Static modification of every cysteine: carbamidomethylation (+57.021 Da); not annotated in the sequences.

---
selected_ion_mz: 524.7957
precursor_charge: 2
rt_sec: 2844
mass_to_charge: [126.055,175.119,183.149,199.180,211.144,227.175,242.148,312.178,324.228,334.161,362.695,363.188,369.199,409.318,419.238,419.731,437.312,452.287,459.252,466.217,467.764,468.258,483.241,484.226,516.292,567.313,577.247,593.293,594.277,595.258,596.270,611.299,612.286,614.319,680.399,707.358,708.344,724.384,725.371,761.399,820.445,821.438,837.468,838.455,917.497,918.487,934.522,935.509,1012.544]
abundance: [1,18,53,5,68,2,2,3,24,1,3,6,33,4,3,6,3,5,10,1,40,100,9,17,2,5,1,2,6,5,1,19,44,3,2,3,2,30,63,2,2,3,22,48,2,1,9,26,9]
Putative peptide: IPLIQN[Deamidated]GHR
Probability: 0.85
Runners-up: n/a
Matched intensity: 75%
Cleavages seen: 8 of 8
From protein: G-patch domain and KOW motifs-containing protein (GPKOW, Q92917)
Protein positions: 71-79
Taxon: Homo sapiens
Residues the ladder does not order: none
Peak assignments: y1 at 175.12 | a2 at 183.15 | int LI-CO at 199.18 | b2 at 211.14 | int LI at 227.18 | int IQ at 242.15 | y2 at 312.18 | b3 at 324.23 | y6²⁺ at 363.19 | y3 at 369.20 | a4 at 409.32 | y7²⁺ at 419.73 | b4 at 437.31 | int PLIQ at 452.29 | y4-H2O at 466.22 | y8²⁺ at 468.26 | y4 at 484.23 | int PLIQN[Deamidated] at 567.31 | y5-NH3 at 595.26 | y5 at 612.29 | b6 at 680.40 | y6-NH3 at 708.34 | y6 at 725.37 | y7 at 838.46 | y8-NH3 at 918.49 | y8 at 935.51

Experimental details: The sample comes from Homo sapiens. Precursor fragmentation: HCD.